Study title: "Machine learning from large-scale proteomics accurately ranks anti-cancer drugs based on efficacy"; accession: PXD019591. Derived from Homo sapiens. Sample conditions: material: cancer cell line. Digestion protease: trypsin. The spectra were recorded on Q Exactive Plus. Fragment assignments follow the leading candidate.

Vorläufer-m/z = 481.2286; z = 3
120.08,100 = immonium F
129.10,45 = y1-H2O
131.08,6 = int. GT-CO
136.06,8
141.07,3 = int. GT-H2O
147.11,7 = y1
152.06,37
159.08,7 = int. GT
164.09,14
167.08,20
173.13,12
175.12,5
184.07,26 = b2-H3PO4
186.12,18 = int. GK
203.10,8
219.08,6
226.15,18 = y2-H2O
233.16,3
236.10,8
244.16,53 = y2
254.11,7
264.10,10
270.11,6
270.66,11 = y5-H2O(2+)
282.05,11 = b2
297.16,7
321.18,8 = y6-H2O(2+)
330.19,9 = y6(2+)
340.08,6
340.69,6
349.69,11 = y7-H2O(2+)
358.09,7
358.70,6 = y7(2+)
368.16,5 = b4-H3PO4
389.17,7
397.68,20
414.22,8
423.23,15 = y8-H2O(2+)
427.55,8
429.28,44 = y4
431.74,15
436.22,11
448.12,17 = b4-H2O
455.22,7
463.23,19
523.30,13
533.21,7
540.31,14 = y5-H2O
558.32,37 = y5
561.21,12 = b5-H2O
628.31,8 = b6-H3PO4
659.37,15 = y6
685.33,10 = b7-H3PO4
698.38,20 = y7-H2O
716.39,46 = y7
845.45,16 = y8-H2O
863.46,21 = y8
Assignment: NS(+79.97)PSLFGTEGKPK (fairly confident)
Modifications: phosphorylation on S2 | Molecular formula: C60H97N16O23P | Precursor mass error: -0.7 ppm | Share of listed intensity explained: 68% | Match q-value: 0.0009 | Cleavage: one end was not made by the enzyme | Residues whose order the peaks leave open: N1-S2, P3-L5, G10-K11